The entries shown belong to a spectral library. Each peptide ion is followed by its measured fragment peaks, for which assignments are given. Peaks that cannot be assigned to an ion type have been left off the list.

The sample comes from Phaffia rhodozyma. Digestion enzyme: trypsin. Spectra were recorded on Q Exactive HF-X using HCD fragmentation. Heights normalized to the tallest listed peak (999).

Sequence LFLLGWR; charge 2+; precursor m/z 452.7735
120.081 472 immonium F
158.092 28 y1-NH3
159.091 32 immonium W
175.119 113 y1
199.180 49 internal-LL-CO
216.113 19 internal-GW-CO
227.175 38 internal-LL
233.165 812 a2
244.108 46 internal-GW
261.160 527 b2
344.171 33 y2-NH3
361.198 26 y2
374.244 63 b3
401.193 54 y3-NH3
418.219 383 y3
514.276 42 y4-NH3
531.303 549 y4
627.360 33 y5-NH3
644.387 999 y5
791.456 274 y6
Match probability: 0.99

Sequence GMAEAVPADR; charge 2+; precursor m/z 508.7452
158.093 33 y1-NH3
161.074 299 a2
173.092 84 internal-AE-CO
175.119 382 y1
189.069 432 b2
201.087 251 internal-AE
203.085 20 internal-MA
260.106 182 b3
272.124 220 internal-AEA
284.124 28 internal-PAD
361.154 29 a4
371.139 38 b4-H2O
371.192 26 internal-AEAV
389.149 33 b4
441.209 124 y4-NH3
458.235 999 y4
460.186 40 b5
541.243 19 b6-H2O
557.304 303 y5
628.341 576 y6
739.372 50 y7-H2O
757.385 304 y7
828.420 360 y8
Match probability: 0.99

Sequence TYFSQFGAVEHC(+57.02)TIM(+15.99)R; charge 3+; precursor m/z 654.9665
110.071 37 immonium H
120.081 185 immonium F
129.066 27 internal-GA
136.076 167 immonium Y
175.119 76 y1
187.144 30 internal-TI-CO
198.087 28 internal-SQ-H2O
207.113 43 internal-FS-CO
215.139 33 internal-TI
216.098 91 internal-SQ
235.107 38 internal-FS
237.123 999 a2
265.118 267 b2
276.134 37 internal-QF
345.155 51 internal-FSQ-H2O
363.166 52 internal-FSQ
417.191 27 y6 2+
499.250 29 y8-CH4SO 2+
531.246 30 y8 2+
563.275 40 y10-CH4SO 2+
595.275 82 y10 2+
632.319 37 y5-CH4SO
636.811 57 y11-CH4SO 2+
668.810 102 y11 2+
696.316 42 y5
724.325 64 y12-NH3 2+
744.355 70 y13-CH4SO 2+
769.377 59 y6-CH4SO
776.354 82 y13 2+
817.889 92 y14-CH4SO 2+
833.376 64 y6
849.888 113 y14 2+
898.419 69 y7-CH4SO
962.421 70 y7
1061.482 46 y8
1125.545 52 y10-CH4SO
1189.546 51 y10
1272.611 31 y11-CH4SO
1336.610 26 y11
Match probability: 0.99

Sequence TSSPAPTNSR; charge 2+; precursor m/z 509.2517
161.092 93 a2
171.076 255 b2-H2O
175.119 49 y1
189.087 83 b2
238.118 207 internal-SPA-H2O
256.129 104 internal-SPA
258.108 135 b3-H2O
287.651 306 y5 2+
323.169 66 y6 2+
371.696 282 y7 2+
406.206 104 y8-H2O 2+
415.211 106 y8 2+
444.204 51 b5
477.240 47 y4
574.294 999 y5
645.331 229 y6
742.383 555 y7
829.414 170 y8
Match probability: 0.99

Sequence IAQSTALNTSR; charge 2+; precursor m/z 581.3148
112.087 56 immonium R-NH3
129.113 28 immonium R
157.109 44 y1-H2O
157.133 79 a2
158.092 450 y1-NH3
175.119 999 y1
185.128 68 b2
262.154 45 y2
313.186 26 b3
477.246 70 y4
480.248 113 y9-H2O 2+
590.325 100 y5
661.363 107 y6
762.411 102 y7
849.441 233 y8
960.476 44 y9-NH3
977.503 59 y9
1048.541 40 y10
Match probability: 0.99